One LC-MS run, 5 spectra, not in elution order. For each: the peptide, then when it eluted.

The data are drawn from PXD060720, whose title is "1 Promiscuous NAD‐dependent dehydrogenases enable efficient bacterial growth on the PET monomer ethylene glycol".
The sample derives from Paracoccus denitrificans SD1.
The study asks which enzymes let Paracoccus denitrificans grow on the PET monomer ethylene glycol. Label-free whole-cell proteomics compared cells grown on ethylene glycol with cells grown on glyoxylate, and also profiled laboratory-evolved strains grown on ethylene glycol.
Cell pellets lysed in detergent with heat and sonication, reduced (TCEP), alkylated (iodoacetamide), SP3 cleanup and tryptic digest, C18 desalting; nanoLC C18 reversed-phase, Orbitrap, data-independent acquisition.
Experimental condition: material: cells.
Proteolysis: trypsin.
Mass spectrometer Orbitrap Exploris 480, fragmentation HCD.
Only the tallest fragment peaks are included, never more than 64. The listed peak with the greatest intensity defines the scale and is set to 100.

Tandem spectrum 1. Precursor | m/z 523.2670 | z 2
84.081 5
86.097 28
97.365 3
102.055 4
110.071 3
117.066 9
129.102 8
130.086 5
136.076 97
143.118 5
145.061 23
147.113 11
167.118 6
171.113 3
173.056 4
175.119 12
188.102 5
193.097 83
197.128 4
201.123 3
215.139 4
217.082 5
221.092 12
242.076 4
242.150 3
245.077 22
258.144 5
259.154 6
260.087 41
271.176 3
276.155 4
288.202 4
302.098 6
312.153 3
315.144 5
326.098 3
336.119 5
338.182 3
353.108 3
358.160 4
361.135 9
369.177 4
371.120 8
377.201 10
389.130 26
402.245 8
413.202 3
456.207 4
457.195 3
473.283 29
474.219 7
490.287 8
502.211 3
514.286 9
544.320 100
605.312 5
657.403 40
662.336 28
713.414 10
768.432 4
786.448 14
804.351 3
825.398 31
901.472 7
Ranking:
* SGDEIAANLR - 99%
Interpreted peaks:
86.097	imm L/I
102.055	imm E
117.066	a2
145.061	b2
173.056	int(GD)
175.119	y1
217.082	int(DE-28)
242.076	b3-18
245.077	int(DE)
260.087	b3
271.176	y2-17
288.202	y2
302.098	int(GDE)
358.160	int(DEI)
361.135	a4
371.120	b4-18
389.130	b4
402.245	y3
473.283	y4
474.219	a5
502.211	b5
544.320	y5
657.403	y6
768.432	y7-18
786.448	y7
901.472	y8
Probably co-isolated: GYYGDLTEK (2+), giving y1 147.113, b2 221.092, y2 276.155, y3 377.201, y4 490.287, y5 605.312, y6 662.336, y7 825.398
Eluted at 29.0 min

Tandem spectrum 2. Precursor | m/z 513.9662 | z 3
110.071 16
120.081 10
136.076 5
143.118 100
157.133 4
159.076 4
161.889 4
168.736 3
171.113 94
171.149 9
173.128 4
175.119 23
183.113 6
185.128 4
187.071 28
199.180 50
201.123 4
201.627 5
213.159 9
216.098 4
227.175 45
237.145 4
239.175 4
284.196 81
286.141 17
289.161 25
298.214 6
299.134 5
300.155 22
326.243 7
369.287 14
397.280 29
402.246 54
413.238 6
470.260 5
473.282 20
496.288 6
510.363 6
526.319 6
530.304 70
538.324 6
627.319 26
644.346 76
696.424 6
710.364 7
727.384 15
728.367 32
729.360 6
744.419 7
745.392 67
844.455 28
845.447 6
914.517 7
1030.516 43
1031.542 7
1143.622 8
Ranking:
* AVLLLGEVTNGALNR - 99%
Interpreted peaks:
143.118	a2
157.133	int(AL-28)
159.076	int(GE-28)
171.113	b2
173.128	int(VT-28)
175.119	y1
183.113	int(VT-18)
185.128	int(AL)
187.071	int(GE)
199.180	int(LL-28)
201.123	int(VT)
201.627	y3^2
213.159	int(VL)
216.098	int(TN)
227.175	int(LL)
237.145	y4^2
284.196	b3
286.141	int(GEV)
289.161	y2
300.155	int(LGE)
326.243	int(VLL)
369.287	a4
397.280	b4
402.246	y3
413.238	int(LLGE)
473.282	y4
510.363	b5
530.304	y5
627.319	y6-17
644.346	y6
696.424	b7
727.384	y7-18
728.367	y7-17
745.392	y7
844.455	y8
1030.516	y10
Eluted at 79.4 min

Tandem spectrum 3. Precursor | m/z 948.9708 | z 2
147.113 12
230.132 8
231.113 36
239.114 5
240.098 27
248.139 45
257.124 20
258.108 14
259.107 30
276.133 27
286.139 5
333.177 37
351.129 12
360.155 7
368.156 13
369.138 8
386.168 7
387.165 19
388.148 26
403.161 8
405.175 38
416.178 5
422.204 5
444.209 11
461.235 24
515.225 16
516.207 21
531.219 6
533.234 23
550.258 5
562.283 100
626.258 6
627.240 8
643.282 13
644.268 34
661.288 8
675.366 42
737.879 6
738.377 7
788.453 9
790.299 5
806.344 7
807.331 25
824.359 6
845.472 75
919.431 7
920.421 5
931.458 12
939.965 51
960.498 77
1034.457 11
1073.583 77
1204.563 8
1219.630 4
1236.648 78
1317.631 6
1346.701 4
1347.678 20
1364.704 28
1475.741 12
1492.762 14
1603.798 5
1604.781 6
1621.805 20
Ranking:
* QFEQQYLDGLITQGEK - 99%
Interpreted peaks:
147.113	y1
240.098	int(EQ-18)
248.139	a2
257.124	int(QQ)
258.108	int(EQ)
259.107	b2-17
276.133	b2
286.139	int(LDG)
333.177	y3
368.156	int(EQQ-18)
386.168	int(EQQ)
387.165	b3-18
388.148	b3-17
405.175	b3
416.178	int(TQGE)
444.209	y4-17
461.235	y4
515.225	b4-18
516.207	b4-17
533.234	b4
562.283	y5
643.282	b5-18
644.268	b5-17
661.288	b5
675.366	y6
737.879	y13-18^2
738.377	y13-17^2
788.453	y7
806.344	b6-18
807.331	b6-17
824.359	b6
845.472	y8
919.431	b7-18
920.421	b7-17
939.965	parent-18^2
960.498	y9
1034.457	b8-18
1073.583	y10
1204.563	b10-18
1219.630	y11-17
1236.648	y11
1346.701	y12-18
1347.678	y12-17
1364.704	y12
1475.741	y13-17
1492.762	y13
Eluted at 74.3 min

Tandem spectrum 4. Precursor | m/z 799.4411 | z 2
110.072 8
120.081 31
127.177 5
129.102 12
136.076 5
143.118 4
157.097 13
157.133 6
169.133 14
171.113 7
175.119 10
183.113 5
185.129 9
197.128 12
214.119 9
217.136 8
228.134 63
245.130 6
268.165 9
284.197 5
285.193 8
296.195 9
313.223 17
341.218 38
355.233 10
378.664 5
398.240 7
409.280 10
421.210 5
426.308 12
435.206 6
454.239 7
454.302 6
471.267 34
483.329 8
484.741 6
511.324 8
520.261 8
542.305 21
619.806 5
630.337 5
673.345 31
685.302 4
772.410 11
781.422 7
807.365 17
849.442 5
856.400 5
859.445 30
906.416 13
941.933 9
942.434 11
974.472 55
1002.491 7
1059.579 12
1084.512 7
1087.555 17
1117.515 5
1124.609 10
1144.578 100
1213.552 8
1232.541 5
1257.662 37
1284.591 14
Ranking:
* GVALLGIDSVMAPQAR - 99%
Interpreted peaks:
129.102	a2
143.118	int(VA-28)
157.097	b2
157.133	int(AL-28)
171.113	int(VA)
175.119	y1
185.129	int(AL)
228.134	b3
284.197	int(VAL)
313.223	a4
341.218	b4
355.233	int(ALLG)
426.308	a5
454.239	y4-17
454.302	b5
471.267	y4
483.329	a6
511.324	b6
542.305	y5
673.345	y6
772.410	y7
859.445	y8
974.472	y9
1087.555	y10
1144.578	y11
1257.662	y12
Eluted at 81.9 min

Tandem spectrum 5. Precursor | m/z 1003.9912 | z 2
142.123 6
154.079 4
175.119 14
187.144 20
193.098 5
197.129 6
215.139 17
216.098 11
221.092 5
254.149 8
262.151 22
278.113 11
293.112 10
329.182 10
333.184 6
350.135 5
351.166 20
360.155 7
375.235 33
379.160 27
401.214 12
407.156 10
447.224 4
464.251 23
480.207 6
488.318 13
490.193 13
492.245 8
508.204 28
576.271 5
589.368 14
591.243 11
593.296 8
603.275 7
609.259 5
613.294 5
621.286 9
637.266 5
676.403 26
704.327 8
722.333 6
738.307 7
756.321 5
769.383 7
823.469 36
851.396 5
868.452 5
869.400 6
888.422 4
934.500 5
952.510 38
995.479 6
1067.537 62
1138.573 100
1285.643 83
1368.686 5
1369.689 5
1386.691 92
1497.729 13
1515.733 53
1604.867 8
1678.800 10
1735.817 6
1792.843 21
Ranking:
* ITGGYETFADEFSTILSR - 99%
Interpreted peaks:
175.119	y1
187.144	a2
193.098	int(GY-28)
197.129	b2-18
215.139	b2
216.098	int(TGG)
221.092	int(GY)
254.149	b3-18
262.151	y2
278.113	int(GGY)
293.112	int(YE)
329.182	b4
350.135	int(GYE)
375.235	y3
379.160	int(TGGY)
407.156	int(GGYE)
464.251	a5
488.318	y4
492.245	b5
589.368	y5
593.296	a6
603.275	b6-18
621.286	b6
676.403	y6
704.327	b7-18
722.333	b7
823.469	y7
851.396	b8-18
869.400	b8
934.500	y8-18
952.510	y8
995.479	parent-17^2
1067.537	y9
1138.573	y10
1285.643	y11
1368.686	y12-18
1369.689	y12-18 M+1
1386.691	y12
1497.729	y13-18
1515.733	y13
1678.800	y14
1735.817	y15
1792.843	y16
Eluted at 103.2 min